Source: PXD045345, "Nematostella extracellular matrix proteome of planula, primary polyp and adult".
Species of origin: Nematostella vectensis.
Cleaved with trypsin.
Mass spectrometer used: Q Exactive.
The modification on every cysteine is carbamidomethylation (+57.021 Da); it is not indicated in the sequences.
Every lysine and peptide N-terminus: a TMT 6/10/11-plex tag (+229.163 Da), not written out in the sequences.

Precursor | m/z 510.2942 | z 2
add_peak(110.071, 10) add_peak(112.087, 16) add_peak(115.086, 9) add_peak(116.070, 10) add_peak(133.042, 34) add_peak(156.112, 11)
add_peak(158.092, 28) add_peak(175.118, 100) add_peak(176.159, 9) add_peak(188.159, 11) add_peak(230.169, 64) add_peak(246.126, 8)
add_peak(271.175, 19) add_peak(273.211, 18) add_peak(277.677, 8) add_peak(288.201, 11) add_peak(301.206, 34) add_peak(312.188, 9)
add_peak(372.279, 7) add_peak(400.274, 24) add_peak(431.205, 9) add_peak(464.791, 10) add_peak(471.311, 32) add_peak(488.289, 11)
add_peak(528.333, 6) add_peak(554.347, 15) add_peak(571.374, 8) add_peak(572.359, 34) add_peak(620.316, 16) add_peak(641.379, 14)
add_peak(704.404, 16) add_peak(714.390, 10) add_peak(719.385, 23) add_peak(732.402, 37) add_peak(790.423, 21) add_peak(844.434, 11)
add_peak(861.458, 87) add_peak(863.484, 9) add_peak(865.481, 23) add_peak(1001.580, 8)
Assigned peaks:
m/z 175.118: y1 +R
m/z 288.201: y2 +L
m/z 620.316: y5 +ATC
m/z 719.385: y6 +V
m/z 301.206: b1 +A
m/z 400.274: b2 +V
m/z 471.311: b3 +A
m/z 572.359: b4 +T
m/z 158.092: y1-NH3
m/z 271.175: y2-NH3
m/z 431.205: y3-NH3
m/z 554.347: b4-H2O
m/z 273.211: a1
m/z 372.279: a2
m/z 112.087: immonium R-NH3
m/z 133.042: immonium C(cam)
m/z 230.169: whole tag
Top candidate: AVATCLR
Confidence: very high
Modified residues: only the fixed ones
Precursor error: -5.7 ppm
Explained intensity: 58%
Protein: Uncharacterized protein (NEMVEDRAFT_v1g50978, A7S9K2)
Residues: 362-368
Precursor neutral mass: 1018.574 Da